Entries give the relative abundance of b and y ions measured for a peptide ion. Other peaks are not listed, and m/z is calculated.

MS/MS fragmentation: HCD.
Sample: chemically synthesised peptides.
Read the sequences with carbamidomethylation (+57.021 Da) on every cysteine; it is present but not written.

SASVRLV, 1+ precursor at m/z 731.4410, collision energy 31
- 159.076; 10 "b_2"
- 231.170; 5 "y_2"
- 246.108; 33 "b_3"
- 345.177; 13 "b_4"
- 387.271; 10 "y_3"
- 486.340; 11 "y_4"
- 501.278; 100 "b_5"
- 573.372; 6 "y_5"
- 614.362; 31 "b_6"
- 644.409; 3 "y_6"

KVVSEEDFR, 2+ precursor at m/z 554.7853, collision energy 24
- 175.119; 2 "y_1"
- 228.171; 15 "b_2"
- 322.187; 100 "y_2"
- 327.239; 12 "b_3"
- 414.271; 2 "b_4"
- 437.214; 3 "y_3"
- 490.738; 1 "y_8^2+"
- 543.314; 3 "b_5"
- 566.257; 5 "y_4"
- 672.356; 2 "b_6"
- 695.299; 6 "y_5"
- 782.332; 32 "y_6"
- 787.383; 74 "b_7"
- 881.400; 77 "y_7"
- 934.452; 1 "b_8"
- 980.468; 36 "y_8"

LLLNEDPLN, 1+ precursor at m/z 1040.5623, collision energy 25
- 227.175; 13 "b_2"
- 246.145; 1 "y_2"
- 340.259; 9 "b_3"
- 343.198; 48 "y_3"
- 454.302; 10 "b_4"
- 458.225; 18 "y_4"
- 583.345; 21 "b_5"
- 587.267; 4 "y_5"
- 698.372; 100 "b_6"
- 701.310; 13 "y_6"
- 795.425; 8 "b_7"
- 814.394; 15 "y_7"
- 908.509; 21 "b_8"
- 927.478; 1 "y_8"

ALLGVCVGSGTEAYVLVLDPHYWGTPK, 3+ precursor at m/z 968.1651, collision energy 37
- 147.113; 7 "y_1"
- 185.128; 36 "b_2"
- 244.166; 27 "y_2"
- 298.213; 8 "b_3"
- 345.213; 2 "y_3"
- 355.234; 24 "b_4"
- 402.235; 5 "y_4"
- 444.722; 4 "y_7^2+"
- 454.302; 10 "b_5"
- 493.248; 7 "y_8^2+"
- 588.314; 21 "y_5"
- 614.333; 5 "b_6"
- 713.401; 2 "b_7"
- 751.377; 19 "y_6"
- 888.436; 7 "y_7"
- 985.489; 100 "y_8"
- 1100.516; 13 "y_9"
- 1144.567; 3 "b_12"
- 1213.600; 13 "y_10"
- 1215.604; 6 "b_13"
- 1312.668; 13 "y_11"
- 1378.667; 2 "b_14"
- 1425.753; 15 "y_12"
- 1524.821; 7 "y_13"
- 1687.884; 3 "y_14"
- 1689.888; 2 "b_17"

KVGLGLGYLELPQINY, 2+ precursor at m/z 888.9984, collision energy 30
- 182.081; 6 "y_1"
- 228.171; 2 "b_2"
- 285.192; 1 "b_3"
- 296.124; 28 "y_2"
- 398.276; 4 "b_4"
- 409.208; 10 "y_3"
- 455.298; 2 "b_5"
- 515.800; 3 "b_10^2+"
- 537.267; 2 "y_4"
- 568.382; 9 "b_6"
- 572.342; 4 "b_11^2+"
- 620.869; 6 "b_12^2+"
- 625.403; 4 "b_7"
- 634.320; 63 "y_5"
- 684.898; 18 "b_13^2+"
- 741.440; 9 "b_14^2+"
- 747.404; 10 "y_6"
- 788.466; 10 "b_8"
- 798.461; 3 "b_15^2+"
- 901.551; 12 "b_9"
- 1030.593; 25 "b_10"
- 1143.677; 100 "b_11"
- 1152.594; 4 "y_9"
- 1240.730; 3 "b_12"
- 1368.789; 15 "b_13"
- 1481.873; 5 "b_14"

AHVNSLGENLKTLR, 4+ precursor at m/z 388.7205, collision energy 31
- 175.119; 17 "y_1"
- 209.103; 24 "b_2"
- 288.203; 7 "y_2"
- 308.172; 16 "b_3"
- 315.719; 2 "y_5^2+"
- 372.740; 13 "y_6^2+"
- 389.251; 100 "y_3"
- 422.215; 9 "b_4"
- 437.261; 4 "y_7^2+"
- 465.772; 83 "y_8^2+"
- 509.247; 23 "b_5"
- 517.346; 31 "y_4"
- 522.314; 5 "y_9^2+"
- 630.430; 12 "y_5"
- 744.473; 12 "y_6"

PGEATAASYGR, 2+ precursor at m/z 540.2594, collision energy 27
- 155.081; 37 "b_2"
- 175.119; 3 "y_1"
- 232.140; 6 "y_2"
- 284.124; 71 "b_3"
- 355.161; 68 "b_4"
- 395.204; 9 "y_3"
- 456.209; 16 "b_5"
- 482.236; 33 "y_4"
- 527.246; 13 "b_6"
- 553.273; 66 "y_5"
- 598.283; 9 "b_7"
- 624.310; 82 "y_6"
- 685.315; 2 "b_8"
- 725.358; 100 "y_7"
- 796.395; 67 "y_8"
- 925.437; 39 "y_9"
- 982.459; 81 "y_10"

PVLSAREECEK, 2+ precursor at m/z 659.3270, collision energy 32
- 147.113; 24 "y_1"
- 197.128; 88 "b_2"
- 276.155; 11 "y_2"
- 310.213; 17 "b_3"
- 397.245; 4 "b_4"
- 436.186; 18 "y_3"
- 441.738; 2 "b_8^2+"
- 468.282; 1 "b_5"
- 504.724; 3 "y_8^2+"
- 521.753; 6 "b_9^2+"
- 561.266; 52 "y_9^2+"
- 565.229; 7 "y_4"
- 586.274; 10 "b_10^2+"
- 610.801; 33 "y_10^2+"
- 624.383; 4 "b_6"
- 694.271; 3 "y_5"
- 753.425; 6 "b_7"
- 850.372; 5 "y_6"
- 882.468; 17 "b_8"
- 921.409; 14 "y_7"
- 1008.441; 54 "y_8"
- 1042.499; 11 "b_9"
- 1121.526; 100 "y_9"
- 1171.541; 27 "b_10"
- 1220.594; 22 "y_10"

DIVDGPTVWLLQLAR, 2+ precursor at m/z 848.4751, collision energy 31
- 175.119; 35 "y_1"
- 229.118; 49 "b_2"
- 246.156; 10 "y_2"
- 328.187; 7 "b_3"
- 359.240; 12 "y_3"
- 443.214; 2 "b_4"
- 487.299; 18 "y_4"
- 500.235; 2 "b_5"
- 598.861; 2 "y_10^2+"
- 600.383; 23 "y_5"
- 713.467; 32 "y_6"
- 899.546; 100 "y_7"
- 998.615; 16 "y_8"
- 1099.662; 7 "y_9"
- 1196.715; 37 "y_10"
- 1253.736; 47 "y_11"
- 1368.763; 40 "y_12"
- 1467.832; 9 "y_13"

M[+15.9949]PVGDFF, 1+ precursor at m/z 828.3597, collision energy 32
- 245.095; 61 "b_2"
- 313.155; 31 "y_2"
- 344.164; 100 "b_3"
- 401.185; 18 "b_4"
- 516.212; 31 "b_5"
- 681.324; 31 "y_6"

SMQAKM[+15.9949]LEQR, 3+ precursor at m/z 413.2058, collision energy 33
- 175.119; 66 "y_1"
- 219.080; 20 "b_2"
- 303.178; 100 "y_2"
- 347.138; 3 "b_3"
- 410.721; 29 "y_6^2+"
- 418.175; 3 "b_4"
- 432.220; 49 "y_3"
- 446.239; 34 "y_7^2+"
- 510.269; 11 "y_8^2+"
- 545.304; 74 "y_4"
- 575.789; 9 "y_9^2+"
- 692.340; 46 "y_5"
- 820.435; 14 "y_6"
- 891.472; 6 "y_7"

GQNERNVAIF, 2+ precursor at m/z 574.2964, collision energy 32
- 166.086; 21 "y_1"
- 186.087; 5 "b_2"
- 279.170; 13 "y_2"
- 350.162; 2 "b_6^2+"
- 399.696; 7 "b_7^2+"
- 435.215; 5 "b_8^2+"
- 585.274; 3 "b_5"
- 699.317; 10 "b_6"
- 719.420; 1 "y_6"
- 798.385; 16 "b_7"
- 848.462; 1 "y_7"
- 869.422; 100 "b_8"
- 962.505; 8 "y_8"
- 982.506; 18 "b_9"